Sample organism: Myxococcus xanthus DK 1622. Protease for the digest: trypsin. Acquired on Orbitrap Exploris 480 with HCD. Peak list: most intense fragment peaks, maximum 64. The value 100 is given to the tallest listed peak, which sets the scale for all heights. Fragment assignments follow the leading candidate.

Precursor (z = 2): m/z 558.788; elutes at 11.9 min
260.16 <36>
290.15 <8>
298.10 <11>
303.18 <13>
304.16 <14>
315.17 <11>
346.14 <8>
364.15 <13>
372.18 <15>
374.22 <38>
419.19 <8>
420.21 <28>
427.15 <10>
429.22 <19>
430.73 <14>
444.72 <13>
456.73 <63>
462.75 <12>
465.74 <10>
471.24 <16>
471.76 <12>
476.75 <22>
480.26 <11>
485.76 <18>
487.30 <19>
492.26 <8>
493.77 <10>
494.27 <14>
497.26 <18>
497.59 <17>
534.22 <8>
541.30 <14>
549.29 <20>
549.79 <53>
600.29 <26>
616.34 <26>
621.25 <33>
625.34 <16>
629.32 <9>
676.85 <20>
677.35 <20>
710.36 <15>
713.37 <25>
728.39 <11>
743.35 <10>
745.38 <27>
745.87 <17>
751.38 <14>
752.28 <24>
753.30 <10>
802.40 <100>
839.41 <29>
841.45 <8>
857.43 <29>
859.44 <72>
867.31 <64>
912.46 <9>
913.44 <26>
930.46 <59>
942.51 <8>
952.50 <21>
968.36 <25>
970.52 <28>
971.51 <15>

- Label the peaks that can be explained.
  303.18 -> y2, 374.22 -> y3, 487.30 -> y4, 616.34 -> y5, 745.38 -> y6, 802.40 -> y7, 930.46 -> y8, 465.74 -> y8++, 315.17 -> b3, 743.35 -> b7, 912.46 -> y8-H2O, 913.44 -> y8-NH3, 456.73 -> y8-H2O++, 549.79 -> p-H2O++

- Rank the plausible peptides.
  SVQGEELAQR - firm, 99%
Apparently also in the isolation window: FTDMSDEDR (2+), giving 290.15 -> y2, 364.15 -> b3, 621.25 -> y5, 867.31 -> y7, 968.36 -> y8